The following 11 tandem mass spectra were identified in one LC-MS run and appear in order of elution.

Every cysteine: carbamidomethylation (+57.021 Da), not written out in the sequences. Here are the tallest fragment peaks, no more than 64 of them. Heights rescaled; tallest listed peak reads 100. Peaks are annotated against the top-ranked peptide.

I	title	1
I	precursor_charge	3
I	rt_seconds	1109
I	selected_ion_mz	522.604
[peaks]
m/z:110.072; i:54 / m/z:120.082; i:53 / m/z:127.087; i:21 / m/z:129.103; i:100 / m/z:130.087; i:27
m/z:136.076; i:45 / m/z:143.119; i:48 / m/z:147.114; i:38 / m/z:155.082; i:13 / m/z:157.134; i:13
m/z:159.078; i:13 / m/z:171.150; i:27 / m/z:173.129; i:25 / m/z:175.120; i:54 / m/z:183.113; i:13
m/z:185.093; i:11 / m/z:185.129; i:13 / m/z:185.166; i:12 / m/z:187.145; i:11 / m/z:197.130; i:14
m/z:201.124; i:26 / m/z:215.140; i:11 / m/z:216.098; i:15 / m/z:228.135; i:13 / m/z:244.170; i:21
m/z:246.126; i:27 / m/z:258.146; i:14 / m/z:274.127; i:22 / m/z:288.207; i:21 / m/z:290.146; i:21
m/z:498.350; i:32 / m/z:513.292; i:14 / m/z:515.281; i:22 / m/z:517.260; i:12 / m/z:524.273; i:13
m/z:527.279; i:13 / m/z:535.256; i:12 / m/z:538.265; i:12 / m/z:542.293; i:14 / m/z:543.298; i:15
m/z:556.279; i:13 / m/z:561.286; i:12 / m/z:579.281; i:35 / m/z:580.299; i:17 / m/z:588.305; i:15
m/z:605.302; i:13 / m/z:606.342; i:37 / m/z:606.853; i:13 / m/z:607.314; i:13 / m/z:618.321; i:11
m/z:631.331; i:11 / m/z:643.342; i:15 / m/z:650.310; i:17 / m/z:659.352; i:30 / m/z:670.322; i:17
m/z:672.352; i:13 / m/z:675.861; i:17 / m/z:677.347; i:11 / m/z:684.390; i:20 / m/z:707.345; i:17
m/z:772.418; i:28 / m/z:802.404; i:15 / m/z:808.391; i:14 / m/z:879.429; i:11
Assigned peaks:
ion	m/z
y1	147.11
y2	244.17
y5	535.26
y7	707.35
y8	808.39
y9	879.43
y14^2	675.86
b2	216.10
y1-18	129.10
y1-17	130.09
y6-64	542.29
y7-64	643.34
b6-18	556.28
Likeliest peptide: SQTVSAIATTAM(+15.99)GSPK
Match confidence: 0.90
Backbone bonds with an ion: 7 of 15 | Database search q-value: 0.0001 | Residues the ladder does not order: S1-Q2, T3-I7, T10-A11, M12-S14

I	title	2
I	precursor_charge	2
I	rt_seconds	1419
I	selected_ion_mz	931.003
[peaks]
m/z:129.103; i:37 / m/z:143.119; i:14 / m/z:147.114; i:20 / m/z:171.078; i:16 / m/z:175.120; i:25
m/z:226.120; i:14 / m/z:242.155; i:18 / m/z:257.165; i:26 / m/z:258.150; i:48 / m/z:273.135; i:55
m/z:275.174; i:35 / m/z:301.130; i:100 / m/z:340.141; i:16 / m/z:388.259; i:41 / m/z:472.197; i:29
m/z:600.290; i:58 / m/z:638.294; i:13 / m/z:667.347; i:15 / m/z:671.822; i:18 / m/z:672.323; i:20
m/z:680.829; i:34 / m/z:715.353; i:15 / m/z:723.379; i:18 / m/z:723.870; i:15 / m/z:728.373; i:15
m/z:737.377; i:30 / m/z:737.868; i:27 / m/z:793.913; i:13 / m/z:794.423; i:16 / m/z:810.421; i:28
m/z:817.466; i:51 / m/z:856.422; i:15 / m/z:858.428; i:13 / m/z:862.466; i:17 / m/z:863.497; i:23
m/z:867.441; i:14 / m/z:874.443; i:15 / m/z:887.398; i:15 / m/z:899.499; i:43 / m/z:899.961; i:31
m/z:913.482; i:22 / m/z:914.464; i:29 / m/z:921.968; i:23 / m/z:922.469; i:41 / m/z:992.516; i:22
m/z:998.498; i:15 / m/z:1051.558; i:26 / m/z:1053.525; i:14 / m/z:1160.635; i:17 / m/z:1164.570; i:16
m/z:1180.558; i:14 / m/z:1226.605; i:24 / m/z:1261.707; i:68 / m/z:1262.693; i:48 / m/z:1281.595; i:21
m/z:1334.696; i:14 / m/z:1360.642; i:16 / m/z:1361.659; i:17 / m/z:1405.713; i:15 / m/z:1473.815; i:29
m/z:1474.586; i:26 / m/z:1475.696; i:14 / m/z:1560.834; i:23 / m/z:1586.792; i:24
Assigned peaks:
ion	m/z
y1	147.11
y2	275.17
y3	388.26
y8	863.50
y10	1051.56
y12	1261.71
y15	1560.83
y16^2	862.47
b2	301.13
b4	472.20
b5	600.29
b7	810.42
b8	867.44
b9	998.50
b13	1360.64
b13^2	680.83
b14^2	737.38
b15	1586.79
b15^2	793.91
y1-18	129.10
y2-17	258.15
b3-18	340.14
b13-18^2	671.82
b13-17^2	672.32
b14-18^2	728.37
a2	273.14
precursor-17^2	922.47
Likeliest peptide: HYGNKPIGMGGTFIIQK
Match confidence: 0.99
Backbone bonds with an ion: 11 of 16 | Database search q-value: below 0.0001 | Residues the ladder does not order: G3-N4, P6-I7, G10-F13

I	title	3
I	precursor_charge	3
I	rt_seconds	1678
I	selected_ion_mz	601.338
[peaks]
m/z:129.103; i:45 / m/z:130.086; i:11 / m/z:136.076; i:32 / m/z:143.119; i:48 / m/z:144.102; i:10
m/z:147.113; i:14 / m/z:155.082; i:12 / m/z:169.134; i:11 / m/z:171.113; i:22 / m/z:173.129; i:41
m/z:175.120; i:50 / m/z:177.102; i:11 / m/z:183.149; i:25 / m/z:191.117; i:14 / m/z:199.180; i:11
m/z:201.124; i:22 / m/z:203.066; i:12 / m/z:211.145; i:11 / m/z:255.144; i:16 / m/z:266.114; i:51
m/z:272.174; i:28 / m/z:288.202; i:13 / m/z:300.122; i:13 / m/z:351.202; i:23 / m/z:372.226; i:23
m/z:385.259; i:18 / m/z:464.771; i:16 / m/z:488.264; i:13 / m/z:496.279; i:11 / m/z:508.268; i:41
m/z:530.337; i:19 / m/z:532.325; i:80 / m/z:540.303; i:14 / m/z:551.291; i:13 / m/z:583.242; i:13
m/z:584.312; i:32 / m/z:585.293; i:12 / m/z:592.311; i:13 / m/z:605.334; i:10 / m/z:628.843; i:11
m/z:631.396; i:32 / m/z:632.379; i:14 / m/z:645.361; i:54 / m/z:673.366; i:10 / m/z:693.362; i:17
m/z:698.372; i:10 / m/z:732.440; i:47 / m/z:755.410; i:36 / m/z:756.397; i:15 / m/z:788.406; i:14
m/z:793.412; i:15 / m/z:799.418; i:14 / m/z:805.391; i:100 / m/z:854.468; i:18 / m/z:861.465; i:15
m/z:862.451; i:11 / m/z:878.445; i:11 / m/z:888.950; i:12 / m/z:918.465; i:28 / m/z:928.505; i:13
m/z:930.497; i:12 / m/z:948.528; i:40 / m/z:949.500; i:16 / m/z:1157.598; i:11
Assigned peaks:
ion	m/z
y1	175.12
y2	272.17
y3	385.26
y4	532.33
y5	631.40
y6	732.44
y8	948.53
b5	496.28
b7	698.37
b8	755.41
b9	854.47
y2-17	255.14
y8-18	930.50
Likeliest peptide: NGKPVTTGVSETVFLPR
Match confidence: 0.99
Backbone bonds with an ion: 10 of 16 | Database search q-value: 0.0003 | Residues the ladder does not order: N1-V5, S10-E11

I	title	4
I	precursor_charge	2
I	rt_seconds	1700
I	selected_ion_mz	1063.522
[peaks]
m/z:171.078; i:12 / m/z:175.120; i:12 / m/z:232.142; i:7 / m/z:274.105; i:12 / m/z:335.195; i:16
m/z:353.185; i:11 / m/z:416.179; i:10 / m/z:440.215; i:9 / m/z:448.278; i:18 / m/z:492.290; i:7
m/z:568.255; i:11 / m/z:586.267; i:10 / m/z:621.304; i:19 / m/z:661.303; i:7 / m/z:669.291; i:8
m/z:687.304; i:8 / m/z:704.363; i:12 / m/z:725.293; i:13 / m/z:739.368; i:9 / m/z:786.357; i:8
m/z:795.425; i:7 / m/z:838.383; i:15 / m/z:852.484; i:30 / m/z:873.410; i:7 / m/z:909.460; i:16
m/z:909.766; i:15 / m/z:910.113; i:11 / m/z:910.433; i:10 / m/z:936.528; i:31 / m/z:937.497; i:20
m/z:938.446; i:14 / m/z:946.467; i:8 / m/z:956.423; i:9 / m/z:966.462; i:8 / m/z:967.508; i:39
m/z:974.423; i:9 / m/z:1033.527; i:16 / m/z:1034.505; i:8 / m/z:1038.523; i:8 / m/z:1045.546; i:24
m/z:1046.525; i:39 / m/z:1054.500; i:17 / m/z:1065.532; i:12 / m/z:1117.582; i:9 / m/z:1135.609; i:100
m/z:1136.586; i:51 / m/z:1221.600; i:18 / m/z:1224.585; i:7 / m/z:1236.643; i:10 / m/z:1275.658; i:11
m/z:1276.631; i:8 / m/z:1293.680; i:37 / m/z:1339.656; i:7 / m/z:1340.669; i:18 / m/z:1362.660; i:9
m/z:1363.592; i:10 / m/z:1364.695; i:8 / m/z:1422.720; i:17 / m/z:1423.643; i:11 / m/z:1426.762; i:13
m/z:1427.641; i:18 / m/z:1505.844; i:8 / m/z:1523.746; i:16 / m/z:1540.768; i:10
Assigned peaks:
ion	m/z
y1	175.12
y2	232.14
y6	704.36
y9	1033.53
y17^2	946.47
Likeliest peptide: FSGIDEHGHLTIDTELEGR
Match confidence: 0.90
Backbone bonds with an ion: 5 of 18 | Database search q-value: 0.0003 | Residues the ladder does not order: F1-S2, G3-L10, T11-D13, T14-E17

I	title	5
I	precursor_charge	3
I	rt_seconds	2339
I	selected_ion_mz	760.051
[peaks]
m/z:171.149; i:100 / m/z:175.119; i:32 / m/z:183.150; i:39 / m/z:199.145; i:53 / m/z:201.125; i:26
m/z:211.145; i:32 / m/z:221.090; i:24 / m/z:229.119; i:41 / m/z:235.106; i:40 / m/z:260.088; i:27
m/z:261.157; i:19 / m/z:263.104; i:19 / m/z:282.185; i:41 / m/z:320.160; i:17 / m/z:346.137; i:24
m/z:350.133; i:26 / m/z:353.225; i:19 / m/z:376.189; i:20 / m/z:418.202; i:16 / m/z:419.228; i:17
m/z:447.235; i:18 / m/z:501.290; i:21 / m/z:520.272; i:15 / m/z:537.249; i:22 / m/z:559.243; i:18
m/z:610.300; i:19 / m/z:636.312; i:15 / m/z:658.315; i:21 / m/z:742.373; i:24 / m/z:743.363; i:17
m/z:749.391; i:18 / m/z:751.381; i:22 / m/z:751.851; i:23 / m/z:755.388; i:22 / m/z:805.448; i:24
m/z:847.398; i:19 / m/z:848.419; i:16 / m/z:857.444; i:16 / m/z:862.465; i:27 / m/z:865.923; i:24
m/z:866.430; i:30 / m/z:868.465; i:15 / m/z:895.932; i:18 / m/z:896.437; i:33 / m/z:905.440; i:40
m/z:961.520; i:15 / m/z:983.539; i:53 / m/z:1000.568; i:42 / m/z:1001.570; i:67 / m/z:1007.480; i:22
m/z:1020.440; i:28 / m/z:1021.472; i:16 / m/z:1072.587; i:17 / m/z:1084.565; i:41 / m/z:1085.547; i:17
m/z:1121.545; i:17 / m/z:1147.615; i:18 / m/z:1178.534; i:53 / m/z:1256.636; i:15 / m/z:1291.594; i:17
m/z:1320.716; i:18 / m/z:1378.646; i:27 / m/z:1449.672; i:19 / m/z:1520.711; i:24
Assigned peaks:
ion	m/z
y2	261.16
y3	447.24
y4	610.30
y6	848.42
y7	905.44
y8	1020.44
y10	1178.53
y11	1291.59
y12	1378.65
y13	1449.67
y14	1520.71
y16^2	865.92
b2	199.15
b4	419.23
y14-18^2	751.85
a2	171.15
int. VYG	320.16
int. YGE	350.13
y16^2 13C	866.43
Likeliest peptide: VVYGEPIAASLGTDGTHYWNK
Match confidence: 0.99
Backbone bonds with an ion: 14 of 20 | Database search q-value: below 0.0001 | Residues the ladder does not order: Y3-G4, P6-I7, G12-T13, T16-H17, N20-K21

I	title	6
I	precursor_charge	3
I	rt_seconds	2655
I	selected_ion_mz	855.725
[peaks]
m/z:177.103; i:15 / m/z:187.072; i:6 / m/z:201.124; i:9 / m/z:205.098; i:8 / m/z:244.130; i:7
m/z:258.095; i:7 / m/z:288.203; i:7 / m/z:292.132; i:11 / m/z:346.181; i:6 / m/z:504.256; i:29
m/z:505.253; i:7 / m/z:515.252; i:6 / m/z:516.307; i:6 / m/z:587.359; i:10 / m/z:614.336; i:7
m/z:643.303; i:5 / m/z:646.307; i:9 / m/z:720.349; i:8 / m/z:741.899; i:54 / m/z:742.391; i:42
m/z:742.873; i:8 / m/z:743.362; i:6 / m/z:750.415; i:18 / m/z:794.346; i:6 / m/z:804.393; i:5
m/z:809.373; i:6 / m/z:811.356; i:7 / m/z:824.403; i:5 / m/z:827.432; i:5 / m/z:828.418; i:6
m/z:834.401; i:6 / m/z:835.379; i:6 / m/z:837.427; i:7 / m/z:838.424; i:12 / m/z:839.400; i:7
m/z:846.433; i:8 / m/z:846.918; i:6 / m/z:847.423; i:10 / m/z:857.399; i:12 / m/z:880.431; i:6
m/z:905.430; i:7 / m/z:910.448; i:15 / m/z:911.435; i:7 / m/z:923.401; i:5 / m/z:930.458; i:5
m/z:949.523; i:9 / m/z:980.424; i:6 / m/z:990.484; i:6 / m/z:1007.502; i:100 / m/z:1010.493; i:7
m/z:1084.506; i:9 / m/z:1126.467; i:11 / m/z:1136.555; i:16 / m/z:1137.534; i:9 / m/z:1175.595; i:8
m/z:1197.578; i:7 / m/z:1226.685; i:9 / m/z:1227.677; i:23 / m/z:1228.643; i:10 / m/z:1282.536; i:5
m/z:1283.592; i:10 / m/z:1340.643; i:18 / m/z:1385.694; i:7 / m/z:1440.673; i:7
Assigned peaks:
ion	m/z
y2	288.20
y4	516.31
y5	587.36
y6	750.42
y7	910.45
y8	1007.50
y8^2	504.26
y9	1136.56
y10	1283.59
y11	1340.64
y12^2	720.35
b2	292.13
b12	1282.54
y8-17	990.48
y14-18^2	804.39
Likeliest peptide: YQYGGNQEGEVGFEPCYAEVLR
Match confidence: 0.99
Backbone bonds with an ion: 11 of 21 | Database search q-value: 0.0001 | Residues the ladder does not order: Y1-Q2, Y3-E10, E19-V20, L21-R22

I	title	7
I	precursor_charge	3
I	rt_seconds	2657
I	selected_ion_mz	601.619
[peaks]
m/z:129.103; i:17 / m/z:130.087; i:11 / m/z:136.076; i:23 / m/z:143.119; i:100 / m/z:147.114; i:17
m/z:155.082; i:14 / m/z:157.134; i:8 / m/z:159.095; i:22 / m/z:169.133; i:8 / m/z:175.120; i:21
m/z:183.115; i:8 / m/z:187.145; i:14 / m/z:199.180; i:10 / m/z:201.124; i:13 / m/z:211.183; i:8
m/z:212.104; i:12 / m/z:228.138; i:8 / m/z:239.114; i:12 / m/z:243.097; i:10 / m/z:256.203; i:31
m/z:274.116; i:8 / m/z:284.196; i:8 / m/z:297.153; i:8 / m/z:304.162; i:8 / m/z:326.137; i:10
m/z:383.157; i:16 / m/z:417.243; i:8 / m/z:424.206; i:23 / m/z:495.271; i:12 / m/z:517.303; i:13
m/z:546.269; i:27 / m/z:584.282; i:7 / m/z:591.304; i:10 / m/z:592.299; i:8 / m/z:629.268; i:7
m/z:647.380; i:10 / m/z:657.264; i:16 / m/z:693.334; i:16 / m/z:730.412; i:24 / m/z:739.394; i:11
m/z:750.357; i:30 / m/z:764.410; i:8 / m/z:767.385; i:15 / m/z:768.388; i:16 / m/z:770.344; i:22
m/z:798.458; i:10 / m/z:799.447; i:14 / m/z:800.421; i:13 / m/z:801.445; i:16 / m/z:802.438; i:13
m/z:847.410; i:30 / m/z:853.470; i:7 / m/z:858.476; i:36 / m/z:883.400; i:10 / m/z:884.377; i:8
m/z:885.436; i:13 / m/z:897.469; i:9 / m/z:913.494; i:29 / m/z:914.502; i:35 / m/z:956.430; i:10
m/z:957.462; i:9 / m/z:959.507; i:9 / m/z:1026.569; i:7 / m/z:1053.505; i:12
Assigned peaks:
ion	m/z
y1	175.12
y5	546.27
y6	693.33
y7	750.36
y8	847.41
y8^2	424.21
b6	657.26
b7	770.34
b8	956.43
a6	629.27
Likeliest peptide: DEAGHFLWPGFGENAR
Match confidence: 0.90
Backbone bonds with an ion: 7 of 15 | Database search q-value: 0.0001 | Residues the ladder does not order: D1-F6, G12-A15

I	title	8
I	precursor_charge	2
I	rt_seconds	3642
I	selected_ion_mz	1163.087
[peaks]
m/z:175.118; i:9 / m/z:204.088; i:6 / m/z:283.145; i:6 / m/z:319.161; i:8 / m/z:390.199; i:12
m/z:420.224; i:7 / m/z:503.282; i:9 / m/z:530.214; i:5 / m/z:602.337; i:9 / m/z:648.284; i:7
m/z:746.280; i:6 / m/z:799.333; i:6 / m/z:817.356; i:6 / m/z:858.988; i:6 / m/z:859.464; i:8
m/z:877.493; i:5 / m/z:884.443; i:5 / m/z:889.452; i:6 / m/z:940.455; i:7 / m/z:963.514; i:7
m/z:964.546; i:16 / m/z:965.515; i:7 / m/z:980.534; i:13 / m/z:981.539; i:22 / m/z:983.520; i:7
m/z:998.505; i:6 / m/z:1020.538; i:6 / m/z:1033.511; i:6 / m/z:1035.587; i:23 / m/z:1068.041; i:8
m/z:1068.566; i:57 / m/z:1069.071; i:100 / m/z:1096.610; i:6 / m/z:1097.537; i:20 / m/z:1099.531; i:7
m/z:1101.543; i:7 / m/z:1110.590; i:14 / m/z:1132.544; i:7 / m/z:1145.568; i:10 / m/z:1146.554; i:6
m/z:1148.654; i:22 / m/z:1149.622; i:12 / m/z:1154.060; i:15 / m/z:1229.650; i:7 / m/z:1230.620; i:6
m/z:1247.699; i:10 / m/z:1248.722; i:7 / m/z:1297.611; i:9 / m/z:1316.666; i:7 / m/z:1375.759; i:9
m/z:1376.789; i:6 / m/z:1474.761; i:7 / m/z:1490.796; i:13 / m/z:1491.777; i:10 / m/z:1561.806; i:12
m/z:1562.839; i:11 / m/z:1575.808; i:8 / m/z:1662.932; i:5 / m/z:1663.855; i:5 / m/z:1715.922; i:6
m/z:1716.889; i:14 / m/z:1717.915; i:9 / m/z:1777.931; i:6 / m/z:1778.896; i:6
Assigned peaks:
ion	m/z
y3	319.16
y4	390.20
y5	503.28
y9	964.55
y10	1035.59
y11	1148.65
y17	1777.93
b5-18	530.21
b7-18	746.28
precursor-18^2	1154.06
Likeliest peptide: ETTDTDTADQVIASFKVLAGDK
Match confidence: 0.90
Backbone bonds with an ion: 7 of 21 | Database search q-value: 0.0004 | Residues the ladder does not order: E1-T5, D6-V11, S14-V17, G20-K22

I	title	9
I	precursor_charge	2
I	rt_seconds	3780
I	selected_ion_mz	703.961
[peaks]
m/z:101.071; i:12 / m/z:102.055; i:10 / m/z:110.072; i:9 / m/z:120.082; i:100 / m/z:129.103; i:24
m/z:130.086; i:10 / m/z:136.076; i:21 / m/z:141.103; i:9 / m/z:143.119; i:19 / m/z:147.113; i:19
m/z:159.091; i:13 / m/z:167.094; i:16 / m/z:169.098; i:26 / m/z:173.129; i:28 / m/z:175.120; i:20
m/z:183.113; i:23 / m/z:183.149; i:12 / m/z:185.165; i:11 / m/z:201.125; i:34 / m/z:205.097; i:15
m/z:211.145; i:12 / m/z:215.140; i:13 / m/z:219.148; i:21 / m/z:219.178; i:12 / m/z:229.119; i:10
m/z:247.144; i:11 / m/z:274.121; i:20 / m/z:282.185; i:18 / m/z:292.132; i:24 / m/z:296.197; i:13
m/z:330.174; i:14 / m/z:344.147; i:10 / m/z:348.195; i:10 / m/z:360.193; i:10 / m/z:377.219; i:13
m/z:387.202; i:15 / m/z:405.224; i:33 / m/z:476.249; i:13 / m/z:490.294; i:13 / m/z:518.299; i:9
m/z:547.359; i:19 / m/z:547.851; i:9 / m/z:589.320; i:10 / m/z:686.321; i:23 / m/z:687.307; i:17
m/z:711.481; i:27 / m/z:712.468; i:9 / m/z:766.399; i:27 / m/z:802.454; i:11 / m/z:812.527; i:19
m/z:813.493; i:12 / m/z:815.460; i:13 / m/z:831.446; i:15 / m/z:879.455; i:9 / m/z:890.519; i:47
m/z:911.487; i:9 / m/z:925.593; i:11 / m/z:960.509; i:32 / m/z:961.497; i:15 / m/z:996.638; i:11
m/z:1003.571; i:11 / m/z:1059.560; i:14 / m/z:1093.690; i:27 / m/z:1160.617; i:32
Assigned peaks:
ion	m/z
y1	147.11
y6	711.48
y7	812.53
y8	925.59
y9	996.64
y10	1093.69
y10^2	547.36
b2	201.13
y1-18	129.10
y1-17	130.09
b2-18	183.11
b3-18	296.20
a2	173.13
int. LPA	282.19
imm Q	101.07
Likeliest peptide: VTLPAITPIILQK
Match confidence: 0.99
Backbone bonds with an ion: 7 of 12 | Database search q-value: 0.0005 | Residues the ladder does not order: V1-T2, P8-Q12
Likely also present: FVTVEELLETAR (2+, m/z 703.89): y1 175.12, b2 247.14, b3 348.20, y4 476.25, y8 960.51, y10 1160.62

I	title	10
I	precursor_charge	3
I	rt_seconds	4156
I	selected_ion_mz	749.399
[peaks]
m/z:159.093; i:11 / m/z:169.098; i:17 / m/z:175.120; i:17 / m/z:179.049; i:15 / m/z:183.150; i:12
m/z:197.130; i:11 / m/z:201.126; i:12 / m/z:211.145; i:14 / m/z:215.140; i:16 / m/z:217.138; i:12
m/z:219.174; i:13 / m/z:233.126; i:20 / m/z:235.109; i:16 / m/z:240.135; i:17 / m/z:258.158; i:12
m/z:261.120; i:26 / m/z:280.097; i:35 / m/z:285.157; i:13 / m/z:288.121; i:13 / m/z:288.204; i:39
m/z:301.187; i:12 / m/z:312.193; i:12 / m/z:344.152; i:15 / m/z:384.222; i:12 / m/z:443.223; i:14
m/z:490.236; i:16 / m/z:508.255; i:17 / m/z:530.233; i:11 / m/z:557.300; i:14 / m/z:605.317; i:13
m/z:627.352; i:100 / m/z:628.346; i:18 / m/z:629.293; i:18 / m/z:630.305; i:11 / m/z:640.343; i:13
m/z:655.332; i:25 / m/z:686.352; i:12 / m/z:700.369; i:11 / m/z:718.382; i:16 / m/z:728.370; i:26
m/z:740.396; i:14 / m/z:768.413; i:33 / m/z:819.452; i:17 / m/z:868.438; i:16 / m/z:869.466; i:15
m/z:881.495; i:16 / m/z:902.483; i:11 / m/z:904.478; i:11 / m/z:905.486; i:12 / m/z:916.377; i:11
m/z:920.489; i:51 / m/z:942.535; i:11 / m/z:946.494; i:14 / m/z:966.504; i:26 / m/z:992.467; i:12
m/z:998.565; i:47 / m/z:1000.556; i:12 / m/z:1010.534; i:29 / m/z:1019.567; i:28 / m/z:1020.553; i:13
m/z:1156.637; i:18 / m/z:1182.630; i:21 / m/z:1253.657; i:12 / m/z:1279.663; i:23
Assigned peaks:
ion	m/z
y5	605.32
y7	819.45
y8	920.49
y9	1019.57
y10	1182.63
y11	1279.66
y11^2	640.34
b4	530.23
b5	629.29
b6	728.37
y8-18	902.48
a2	258.16
a6	700.37
int. PAA	240.14
imm W	159.09
Likeliest peptide: WVDEVVPAAPYVTTLETLDK
Match confidence: 0.90
Backbone bonds with an ion: 9 of 19 | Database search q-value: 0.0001 | Residues the ladder does not order: W1-E4, P7-A9, T14-L15, E16-K20

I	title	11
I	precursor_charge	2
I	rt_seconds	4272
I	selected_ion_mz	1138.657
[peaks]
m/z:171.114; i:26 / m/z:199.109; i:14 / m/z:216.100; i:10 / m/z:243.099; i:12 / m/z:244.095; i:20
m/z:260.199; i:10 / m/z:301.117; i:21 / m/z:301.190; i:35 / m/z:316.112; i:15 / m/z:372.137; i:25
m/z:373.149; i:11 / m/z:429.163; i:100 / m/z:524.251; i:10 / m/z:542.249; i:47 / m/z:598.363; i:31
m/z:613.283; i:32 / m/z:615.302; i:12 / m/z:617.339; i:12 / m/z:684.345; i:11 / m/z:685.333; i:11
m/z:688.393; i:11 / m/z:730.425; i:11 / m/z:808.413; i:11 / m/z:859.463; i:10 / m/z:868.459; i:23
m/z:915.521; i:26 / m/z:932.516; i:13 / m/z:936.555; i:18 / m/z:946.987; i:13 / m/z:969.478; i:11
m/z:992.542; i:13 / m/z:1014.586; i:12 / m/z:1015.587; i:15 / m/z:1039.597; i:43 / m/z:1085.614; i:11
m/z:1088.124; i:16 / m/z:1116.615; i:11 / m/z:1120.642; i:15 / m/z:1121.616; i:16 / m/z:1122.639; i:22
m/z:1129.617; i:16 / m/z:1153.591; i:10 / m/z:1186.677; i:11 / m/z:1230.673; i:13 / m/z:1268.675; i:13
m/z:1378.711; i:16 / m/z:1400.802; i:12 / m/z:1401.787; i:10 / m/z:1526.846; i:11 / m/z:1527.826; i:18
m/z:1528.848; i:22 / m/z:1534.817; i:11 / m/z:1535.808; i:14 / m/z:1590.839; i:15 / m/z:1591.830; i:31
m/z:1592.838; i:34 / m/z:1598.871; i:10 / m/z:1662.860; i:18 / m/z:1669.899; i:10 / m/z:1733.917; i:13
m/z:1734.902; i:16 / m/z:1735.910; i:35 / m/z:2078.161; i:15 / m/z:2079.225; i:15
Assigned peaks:
ion	m/z
y7	688.39
y10	915.52
y11	1014.59
y12	1085.61
y13	1186.68
y15	1400.80
y16	1528.85
y21	2078.16
y21^2	1039.60
y22^2	1088.12
b2	199.11
b6-18	617.34
b7-18	730.43
b8-17	859.46
b14-17	1401.79
a2	171.11
precursor-18^2	1129.62
y11 13C	1015.59
Likeliest peptide: TPPPELLQTLTAVGGIGQLTAAK
Match confidence: 0.90
Backbone bonds with an ion: 9 of 22 | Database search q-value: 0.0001 | Residues the ladder does not order: P3-L7, T9-L10, G14-I16, G17-K23

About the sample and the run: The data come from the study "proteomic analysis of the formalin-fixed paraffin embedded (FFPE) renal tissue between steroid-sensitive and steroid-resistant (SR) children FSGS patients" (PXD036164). Organism(s): Homo sapiens. Pediatric focal segmental glomerulosclerosis patients were compared by steroid response to find proteins and pathways linked to steroid resistance. Formalin-fixed paraffin-embedded renal biopsies from steroid-sensitive and steroid-resistant patients were profiled by label-free LC-MS/MS proteomics. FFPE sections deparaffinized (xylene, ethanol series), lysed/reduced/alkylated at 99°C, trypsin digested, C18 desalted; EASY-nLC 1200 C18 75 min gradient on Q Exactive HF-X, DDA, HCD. Sample details: material: kidney biopsy, formalin-fixed paraffin-embedded; clinical group: focal segmental glomerulosclerosis (children). For digestion, trypsin was used. The fragments were produced by HCD.